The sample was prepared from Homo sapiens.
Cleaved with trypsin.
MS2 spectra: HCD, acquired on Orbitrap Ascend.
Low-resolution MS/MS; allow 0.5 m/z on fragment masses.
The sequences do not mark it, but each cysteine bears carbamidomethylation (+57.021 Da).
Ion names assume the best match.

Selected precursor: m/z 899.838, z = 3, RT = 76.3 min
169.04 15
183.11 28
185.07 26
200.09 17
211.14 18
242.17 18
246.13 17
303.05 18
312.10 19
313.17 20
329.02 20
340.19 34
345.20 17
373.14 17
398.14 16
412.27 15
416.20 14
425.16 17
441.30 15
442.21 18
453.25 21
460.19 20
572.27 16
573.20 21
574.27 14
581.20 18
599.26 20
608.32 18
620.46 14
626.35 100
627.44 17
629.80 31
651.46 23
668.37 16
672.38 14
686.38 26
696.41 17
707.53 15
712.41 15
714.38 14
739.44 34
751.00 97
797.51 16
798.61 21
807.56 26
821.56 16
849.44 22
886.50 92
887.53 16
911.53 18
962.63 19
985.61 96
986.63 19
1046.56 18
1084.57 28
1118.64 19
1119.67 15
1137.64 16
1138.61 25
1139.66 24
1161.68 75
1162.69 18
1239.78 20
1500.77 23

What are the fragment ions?
183.11 [b2-NH3], 185.07 [y1], 200.09 [b2], 313.17 [b3], 345.20 [y2], 412.27 [b4], 608.32 [y5-H2O], 626.35 [y5], 627.44 [y5 isotope], 629.80 [b12 2+], 686.38 [b13 2+], 739.44 [y6], 751.00 [b14 2+], 798.61 [b15-H2O 2+], 807.56 [b15 2+], 886.50 [y7], 887.53 [y7 isotope], 985.61 [y8], 986.63 [y8 isotope], 1046.56 [b10], 1084.57 [y9], 1161.68 [b11], 1162.69 [b11 isotope], 1500.77 [b14]

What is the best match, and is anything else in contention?
- AQLVVIAHDVDPIELVVFLPALCR[Label:13C(6)15N(4)]: very high, 99%

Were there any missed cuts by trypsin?
Zero missed sites.

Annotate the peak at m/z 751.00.
The peak at m/z 751.00 is b14 2+: the first 14 residues (AQLVVIAHDVDPIE), charge 2+.

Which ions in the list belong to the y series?
y1, y2, y5, y6, y7, y8 and y9.